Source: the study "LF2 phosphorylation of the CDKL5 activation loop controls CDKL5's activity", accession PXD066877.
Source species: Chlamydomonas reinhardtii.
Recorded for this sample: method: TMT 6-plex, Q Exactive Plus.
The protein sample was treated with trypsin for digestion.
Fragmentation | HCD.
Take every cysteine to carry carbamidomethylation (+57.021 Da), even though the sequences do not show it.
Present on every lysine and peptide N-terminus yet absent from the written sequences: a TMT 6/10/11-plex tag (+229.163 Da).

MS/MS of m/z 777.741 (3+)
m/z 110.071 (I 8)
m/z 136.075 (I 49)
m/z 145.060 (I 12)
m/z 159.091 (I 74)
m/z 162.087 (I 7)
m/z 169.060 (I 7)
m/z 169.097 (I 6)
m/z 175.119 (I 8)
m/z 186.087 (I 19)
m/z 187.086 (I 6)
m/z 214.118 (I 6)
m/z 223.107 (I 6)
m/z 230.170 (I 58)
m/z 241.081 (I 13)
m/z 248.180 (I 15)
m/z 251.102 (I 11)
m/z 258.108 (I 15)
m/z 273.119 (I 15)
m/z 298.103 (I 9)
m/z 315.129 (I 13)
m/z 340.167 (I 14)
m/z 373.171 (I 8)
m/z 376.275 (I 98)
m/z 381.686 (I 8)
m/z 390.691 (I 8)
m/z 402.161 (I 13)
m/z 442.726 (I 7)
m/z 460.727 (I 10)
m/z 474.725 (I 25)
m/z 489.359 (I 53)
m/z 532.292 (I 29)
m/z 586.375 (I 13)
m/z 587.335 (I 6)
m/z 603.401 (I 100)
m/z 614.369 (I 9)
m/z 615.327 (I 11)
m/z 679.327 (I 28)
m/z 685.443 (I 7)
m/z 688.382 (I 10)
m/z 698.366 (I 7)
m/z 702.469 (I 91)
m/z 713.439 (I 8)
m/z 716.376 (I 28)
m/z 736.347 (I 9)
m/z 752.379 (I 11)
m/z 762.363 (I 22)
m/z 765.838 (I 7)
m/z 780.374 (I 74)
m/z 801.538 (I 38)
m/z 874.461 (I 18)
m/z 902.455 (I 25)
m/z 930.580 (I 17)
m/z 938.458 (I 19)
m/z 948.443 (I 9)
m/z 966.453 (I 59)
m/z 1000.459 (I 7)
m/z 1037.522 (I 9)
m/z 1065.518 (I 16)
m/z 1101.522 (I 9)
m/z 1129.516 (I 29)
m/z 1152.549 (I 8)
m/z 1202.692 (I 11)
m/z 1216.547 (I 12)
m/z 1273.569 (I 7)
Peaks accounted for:
immonium Y	136.075
internal-SG	145.060
immonium W	159.091
internal-GQ	186.087
internal-VN	214.118
internal-YS-CO	223.107
tag ion	230.170
internal-YS	251.102
internal-QE	258.108
internal-SGQ	273.119
internal-GQE	315.129
y1	376.275
internal-SGQE	402.161
y2	489.359
b3	532.292
y3-NH3	586.375
y3	603.401
b4-CH4SO	615.327
b4	679.327
y4-NH3	685.443
y4	702.469
b5-CH4SO	716.376
a5	752.379
b5-H2O	762.363
b5	780.374
y5	801.538
b6-CH4SO	902.455
y6	930.580
a6	938.458
b6-H2O	948.443
b6	966.453
b7-CH4SO	1065.518
a7	1101.522
b7	1129.516
b8-CH4SO	1152.549
y9	1202.692
b8	1216.547
b9	1273.569
Likeliest peptide: STNM[+15.9949]TWYSGQEVVNLK
How sure: high
Lower-ranked matches: none
Modifications: oxidation on M4; Formula: C97[13C]8H165N23[15N]2O32S; Calculated monoisotopic mass: 2330.1982 Da; Intensity explained: 82%; Bonds covered: 13 of 15; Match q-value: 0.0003; Neutral mass: 2330.201 Da; Order not shown by the fragments: S1-N3